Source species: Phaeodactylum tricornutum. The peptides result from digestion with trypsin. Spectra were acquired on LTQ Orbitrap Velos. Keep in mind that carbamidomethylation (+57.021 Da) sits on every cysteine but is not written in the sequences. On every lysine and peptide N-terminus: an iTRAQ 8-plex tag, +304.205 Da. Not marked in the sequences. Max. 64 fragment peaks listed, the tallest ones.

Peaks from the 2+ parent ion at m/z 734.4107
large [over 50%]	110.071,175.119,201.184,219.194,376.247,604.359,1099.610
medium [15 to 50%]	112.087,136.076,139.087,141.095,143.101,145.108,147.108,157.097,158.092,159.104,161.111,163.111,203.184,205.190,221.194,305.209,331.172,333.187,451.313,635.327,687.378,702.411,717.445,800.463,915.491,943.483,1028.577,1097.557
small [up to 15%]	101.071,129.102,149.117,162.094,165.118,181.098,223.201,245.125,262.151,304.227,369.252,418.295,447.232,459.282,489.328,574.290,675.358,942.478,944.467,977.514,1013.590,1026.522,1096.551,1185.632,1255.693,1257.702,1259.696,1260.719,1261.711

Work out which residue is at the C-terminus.
Arginine, R.

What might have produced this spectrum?
ALDLLTGM(ox)ASR [0.99]

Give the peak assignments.
Imm-R-17 (112.087) | y1-17 (158.092) | y1 (175.119) | y2-17 (245.125) | y2 (262.151) | cleaved tag (305.209) | y3 (333.187) | b1 (376.247) | b2 (489.328) | y6-64 (574.290) | b3 (604.359) | y7-64 (687.378) | parent-64^2 (702.411) | b4 (717.445) | y8-64 (800.463) | y9-64 (915.491) | y10-64 (1028.577)

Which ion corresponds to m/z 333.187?
The peak at m/z 333.187 is y3: the last 3 residues (ASR), charge 1+.

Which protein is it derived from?
Uncharacterized protein (AP3delta, B7FQE6), residues 363 to 373.

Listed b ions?
b1, b2, b3 and b4.

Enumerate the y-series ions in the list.
y1, y2 and y3.